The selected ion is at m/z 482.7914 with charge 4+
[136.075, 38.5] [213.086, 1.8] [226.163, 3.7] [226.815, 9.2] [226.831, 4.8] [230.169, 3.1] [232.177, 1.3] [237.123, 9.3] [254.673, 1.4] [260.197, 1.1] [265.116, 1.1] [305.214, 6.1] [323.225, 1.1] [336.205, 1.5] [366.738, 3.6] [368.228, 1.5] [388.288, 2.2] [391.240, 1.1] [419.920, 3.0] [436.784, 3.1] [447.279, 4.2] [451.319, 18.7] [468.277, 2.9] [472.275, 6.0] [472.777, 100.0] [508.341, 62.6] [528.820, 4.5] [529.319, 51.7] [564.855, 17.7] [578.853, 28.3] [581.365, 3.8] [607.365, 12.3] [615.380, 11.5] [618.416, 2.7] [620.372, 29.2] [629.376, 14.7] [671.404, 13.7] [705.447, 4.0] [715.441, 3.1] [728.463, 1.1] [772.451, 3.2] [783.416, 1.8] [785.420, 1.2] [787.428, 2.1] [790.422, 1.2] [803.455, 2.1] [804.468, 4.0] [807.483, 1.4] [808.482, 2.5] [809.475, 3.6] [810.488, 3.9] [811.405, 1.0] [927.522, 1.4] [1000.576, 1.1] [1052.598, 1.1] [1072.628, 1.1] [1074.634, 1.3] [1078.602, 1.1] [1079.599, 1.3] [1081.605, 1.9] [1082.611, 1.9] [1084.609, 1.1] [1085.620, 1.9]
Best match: (tmtpro)-TGIRPDLVTYGK(tmtpro) 0.99
PTMs: a TMTpro tag on the N-terminus and a TMTpro tag on K12
Chemical formula: C75[13C]14H148N18[15N]4O24
Theoretical neutral mass: 1927.1388 Da
Precursor error: -1.2 ppm
Bonds covered: 7 of 11
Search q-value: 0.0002
Taxon: Bdellovibrio bacteriovorus
Order not fixed by the main ion series: T1-R4, P5-D6
Peak identities:
451.319,y1 +K(tmtpro)
226.163,y1^2
508.341,y2 +G
254.673,y2^2
671.404,y3 +Y
336.205,y3^2
772.451,y4 +T
366.738,b4^2
472.777,b6^2 +PD
529.319,b7^2 +L
578.853,b8^2 +V
629.376,b9^2 +T
1082.611,y7-NH3
715.441,b4-NH3
927.522,b6-NH3
620.372,b9-H2O^2
213.086,int(PD)
237.123,int(TY-CO)
265.116,int(TY)
136.075,Y immonium
305.214,intact tag

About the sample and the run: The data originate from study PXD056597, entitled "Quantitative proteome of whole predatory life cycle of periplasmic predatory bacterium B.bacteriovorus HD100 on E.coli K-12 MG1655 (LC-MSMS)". The sample was taken from Bdellovibrio bacteriovorus HD100. Experimental condition: strain: HD100 and K-12 MG1655; material: cell pellet; genotype: wild type; medium: Ca/HEPES buffer. enzyme=trypsin. Spectra from Orbitrap Fusion Lumos.